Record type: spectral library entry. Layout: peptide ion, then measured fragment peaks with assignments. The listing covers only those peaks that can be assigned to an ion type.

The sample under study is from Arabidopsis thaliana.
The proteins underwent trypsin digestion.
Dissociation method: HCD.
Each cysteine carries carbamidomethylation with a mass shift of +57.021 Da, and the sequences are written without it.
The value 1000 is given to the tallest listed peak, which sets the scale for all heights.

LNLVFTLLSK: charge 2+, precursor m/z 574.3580
807.504 / 119 <y7>
708.431 / 282 <y6>
561.362 / 163 <y5>
460.313 / 141 <y4>
362.208 / 53 <internal FTL>
348.193 / 37 <internal VFT>
347.231 / 197 <y3>
344.198 / 269 <internal FTL-H2O>
341.220 / 207 <b3>
330.181 / 58 <internal VFT-H2O>
324.193 / 25 <b3-NH3>
247.144 / 29 <internal VF>
234.144 / 193 <y2>
228.134 / 1000 <b2>
227.176 / 43 <internal LL>
216.136 / 34 <y2-H2O>
215.139 / 48 <internal TL>
213.160 / 26 <internal LV>
211.108 / 270 <b2-NH3>
200.140 / 170 <a2>
185.165 / 59 <internal LV-CO>
130.086 / 32 <y1-NH3>
129.102 / 109 <y1-H2O>
120.081 / 60 <immonium F>
Confidence: near certain

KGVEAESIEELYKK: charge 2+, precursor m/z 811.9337
1209.646 / 62 <y10>
1185.594 / 70 <b11>
1138.598 / 64 <y9>
1072.514 / 145 <b10>
803.433 / 36 <prec-NH3 2+>
614.318 / 50 <b6>
551.356 / 120 <y4>
438.269 / 156 <y3>
292.165 / 141 <internal YK>
285.191 / 58 <b3>
275.208 / 202 <y2>
267.182 / 59 <b3-H2O>
259.094 / 36 <internal EE>
257.196 / 46 <a3>
243.134 / 25 <internal IE>
229.119 / 30 <internal VE>
201.087 / 25 <internal EA>
169.097 / 32 <b2-NH3>
157.097 / 32 <internal GV>
147.112 / 70 <y1>
136.076 / 202 <immonium Y>
130.086 / 54 <y1-NH3>
129.102 / 1000 <y1-H2O>
Confidence: near certain

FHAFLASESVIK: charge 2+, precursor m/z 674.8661
1064.612 / 126 <y10>
993.569 / 87 <y9>
846.490 / 30 <y8>
733.406 / 29 <y7>
687.364 / 28 <b6>
662.371 / 53 <y6>
592.316 / 15 <y11-H2O 2+>
503.239 / 27 <b4>
446.296 / 96 <y4>
403.234 / 16 <internal AFLA>
359.263 / 17 <y3>
356.172 / 359 <b3>
338.162 / 111 <b3-H2O>
332.198 / 69 <internal AFL>
285.134 / 1000 <b2>
260.198 / 132 <y2>
257.140 / 231 <a2>
242.186 / 20 <y2-H2O>
219.113 / 27 <internal AF>
217.082 / 25 <internal SE>
209.103 / 83 <internal HA>
199.072 / 14 <internal SE-H2O>
181.108 / 25 <internal HA-CO>
147.113 / 142 <y1>
130.086 / 121 <y1-NH3>
129.102 / 181 <y1-H2O>
120.081 / 98 <immonium F>
110.072 / 258 <immonium H>
Confidence: near certain